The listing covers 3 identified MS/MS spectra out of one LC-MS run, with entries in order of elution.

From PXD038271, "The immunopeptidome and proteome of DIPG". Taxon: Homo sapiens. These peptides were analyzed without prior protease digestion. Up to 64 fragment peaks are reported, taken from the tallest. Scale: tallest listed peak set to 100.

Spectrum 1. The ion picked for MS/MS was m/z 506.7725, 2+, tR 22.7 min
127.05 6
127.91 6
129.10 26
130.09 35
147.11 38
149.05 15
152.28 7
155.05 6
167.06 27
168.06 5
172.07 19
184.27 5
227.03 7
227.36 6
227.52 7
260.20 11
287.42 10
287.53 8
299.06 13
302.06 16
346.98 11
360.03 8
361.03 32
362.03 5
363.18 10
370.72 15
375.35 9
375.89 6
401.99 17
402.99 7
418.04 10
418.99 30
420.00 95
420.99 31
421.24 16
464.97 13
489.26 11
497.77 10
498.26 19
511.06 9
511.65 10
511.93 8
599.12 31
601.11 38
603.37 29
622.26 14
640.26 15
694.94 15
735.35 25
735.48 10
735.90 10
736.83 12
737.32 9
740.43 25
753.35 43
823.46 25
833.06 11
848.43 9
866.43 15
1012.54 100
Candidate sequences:
- GNTHTEILK (prob. 95%)
Matched peaks:
129.10	y1-H2O
130.09	y1-NH3
147.11	y1
155.05	b2-NH3
172.07	b2
260.20	y2
370.72	y6^2+
421.24	y7^2+
497.77	precursor-H2O^2+
498.26	precursor-NH3^2+
603.37	y5
622.26	b6-H2O
640.26	b6
735.35	b7-H2O
740.43	y6
753.35	b7
823.46	y7-H2O
848.43	b8-H2O
866.43	b8
1012.54	precursor

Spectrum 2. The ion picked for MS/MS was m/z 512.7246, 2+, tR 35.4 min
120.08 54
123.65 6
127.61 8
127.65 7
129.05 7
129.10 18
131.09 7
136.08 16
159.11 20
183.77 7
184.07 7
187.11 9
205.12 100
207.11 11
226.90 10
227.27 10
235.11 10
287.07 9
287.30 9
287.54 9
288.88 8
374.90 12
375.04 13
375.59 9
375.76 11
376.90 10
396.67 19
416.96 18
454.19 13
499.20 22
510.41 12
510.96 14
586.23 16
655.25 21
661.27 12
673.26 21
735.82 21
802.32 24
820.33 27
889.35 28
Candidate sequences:
- VM(ox)HDSSFSV (prob. 90%)
Matched peaks:
120.08	immonium F
187.11	y2-H2O
205.12	y2
207.11	internal SF-CO
235.11	internal SF
454.19	b8^2+
499.20	b4
586.23	b5
655.25	b6-H2O
673.26	b6
802.32	b7-H2O
820.33	b7
889.35	b8-H2O

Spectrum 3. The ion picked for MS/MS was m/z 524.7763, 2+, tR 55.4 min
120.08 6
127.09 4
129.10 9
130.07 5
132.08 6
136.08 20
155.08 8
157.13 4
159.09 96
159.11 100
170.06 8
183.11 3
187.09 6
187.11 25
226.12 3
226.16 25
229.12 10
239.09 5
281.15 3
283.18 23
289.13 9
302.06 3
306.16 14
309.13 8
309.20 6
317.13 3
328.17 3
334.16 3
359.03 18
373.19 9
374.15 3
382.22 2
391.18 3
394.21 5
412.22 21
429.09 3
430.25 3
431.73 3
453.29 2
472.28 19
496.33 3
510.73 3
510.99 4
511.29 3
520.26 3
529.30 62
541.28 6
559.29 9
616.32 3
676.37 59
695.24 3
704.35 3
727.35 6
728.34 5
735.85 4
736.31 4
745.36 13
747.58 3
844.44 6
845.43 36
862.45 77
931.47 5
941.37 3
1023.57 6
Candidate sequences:
- SVWFGPKEV (prob. 95%)
Matched peaks:
120.08	immonium F
127.09	internal GP-CO
155.08	internal GP
159.09	immonium W
159.11	a2
187.11	b2
226.16	internal PK
229.12	y2-H2O
283.18	internal GPK
306.16	internal WF-CO
334.16	internal WF
373.19	b3
391.18	internal WFG
412.22	internal GPKE
431.73	y7^2+
472.28	y4
511.29	y5-H2O
520.26	b4
529.30	y5
676.37	y6
844.44	y7-H2O
845.43	y7-NH3
862.45	y7
931.47	b8